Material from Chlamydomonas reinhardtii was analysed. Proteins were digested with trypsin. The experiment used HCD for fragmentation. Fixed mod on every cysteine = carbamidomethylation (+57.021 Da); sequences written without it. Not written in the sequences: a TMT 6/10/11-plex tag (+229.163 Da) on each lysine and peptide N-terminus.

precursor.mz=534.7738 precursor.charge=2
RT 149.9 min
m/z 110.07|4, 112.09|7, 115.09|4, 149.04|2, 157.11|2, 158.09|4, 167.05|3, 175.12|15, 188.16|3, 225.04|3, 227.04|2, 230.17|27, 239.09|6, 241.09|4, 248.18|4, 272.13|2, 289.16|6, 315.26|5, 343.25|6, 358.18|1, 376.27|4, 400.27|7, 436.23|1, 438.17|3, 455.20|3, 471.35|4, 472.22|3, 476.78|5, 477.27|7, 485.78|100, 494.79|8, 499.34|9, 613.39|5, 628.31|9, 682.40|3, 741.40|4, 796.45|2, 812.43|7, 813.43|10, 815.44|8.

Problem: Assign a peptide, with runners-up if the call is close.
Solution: IGVNS(ph)NR
Match confidence: high, 99%

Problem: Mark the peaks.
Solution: [(175.12, "y1"), (289.16, "y2"), (343.25, "b1"), (400.27, "b2"), (499.34, "b3"), (613.39, "b4"), (157.11, "y1-H2O"), (158.09, "y1-NH3"), (272.13, "y2-NH3"), (358.18, "y3-H3PO4"), (472.22, "y4-H3PO4"), (628.31, "y6-H3PO4"), (682.40, "b5-H3PO4"), (796.45, "b6-H3PO4"), (315.26, "a1"), (471.35, "a3"), (485.78, "prec-H3PO4^2+"), (112.09, "Imm-R-NH3"), (230.17, "intact tag")]

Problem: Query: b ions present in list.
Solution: b1, b2, b3 and b4.